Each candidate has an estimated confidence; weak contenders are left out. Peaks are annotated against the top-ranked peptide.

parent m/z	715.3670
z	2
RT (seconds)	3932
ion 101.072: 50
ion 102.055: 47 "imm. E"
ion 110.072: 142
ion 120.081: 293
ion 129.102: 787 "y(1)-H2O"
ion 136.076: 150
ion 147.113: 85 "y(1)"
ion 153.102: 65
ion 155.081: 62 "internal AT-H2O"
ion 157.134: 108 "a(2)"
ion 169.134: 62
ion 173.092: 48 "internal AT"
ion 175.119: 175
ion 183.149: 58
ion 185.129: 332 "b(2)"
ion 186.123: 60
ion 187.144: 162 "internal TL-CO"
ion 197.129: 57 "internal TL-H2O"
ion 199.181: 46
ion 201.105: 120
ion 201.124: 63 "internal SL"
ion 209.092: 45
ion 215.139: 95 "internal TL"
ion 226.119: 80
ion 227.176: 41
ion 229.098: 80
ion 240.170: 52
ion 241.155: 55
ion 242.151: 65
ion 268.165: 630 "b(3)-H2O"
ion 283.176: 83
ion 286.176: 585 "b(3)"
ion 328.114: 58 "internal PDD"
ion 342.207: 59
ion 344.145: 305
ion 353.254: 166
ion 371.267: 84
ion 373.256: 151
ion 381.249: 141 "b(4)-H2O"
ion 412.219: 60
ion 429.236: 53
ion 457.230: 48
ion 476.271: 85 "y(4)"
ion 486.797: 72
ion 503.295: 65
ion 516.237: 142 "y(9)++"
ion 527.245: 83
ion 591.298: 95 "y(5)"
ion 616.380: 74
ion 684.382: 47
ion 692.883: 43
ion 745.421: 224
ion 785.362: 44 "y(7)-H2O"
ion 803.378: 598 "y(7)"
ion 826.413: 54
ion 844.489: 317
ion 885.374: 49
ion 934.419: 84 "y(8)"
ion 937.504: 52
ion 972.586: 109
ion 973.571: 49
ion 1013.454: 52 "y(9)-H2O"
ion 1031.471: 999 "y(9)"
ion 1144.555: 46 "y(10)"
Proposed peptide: LATLPMPDDSLEK [almost certain, 99%]
Modified residues: none; Elemental formula: C62H104N14O22S; Theoretical neutral mass: 1428.7170 Da; Precursor error: +1.7 ppm; Matched intensity: 58%; Backbone bonds with an ion: 8 of 12; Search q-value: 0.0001; Protein: PHD finger protein 20-like protein 1 (Phf20l1, Q8CCJ9); Position in protein: 417-429; Species: Mus musculus; Measured neutral mass: 1428.719 Da; Order not shown by the fragments: L1-A2, P7-D8, S10-E12

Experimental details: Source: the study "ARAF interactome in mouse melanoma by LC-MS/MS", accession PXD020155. Origin (species): Mus musculus. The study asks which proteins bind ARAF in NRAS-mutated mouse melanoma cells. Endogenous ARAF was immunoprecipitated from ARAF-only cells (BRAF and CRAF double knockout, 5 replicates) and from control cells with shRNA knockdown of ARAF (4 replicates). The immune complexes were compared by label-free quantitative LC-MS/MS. Sample conditions: strain: NRAS-mutated mouse melanoma cells; material: cultured melanoma cells; medium: HAM F-12 with 10% fetal bovine serum; extract: anti-ARAF immunoprecipitation, on-bead tryptic digest. Proteins were subjected to digestion with trypsin. The instrument in this experiment was Q Exactive HF-X; ions were fragmented by HCD.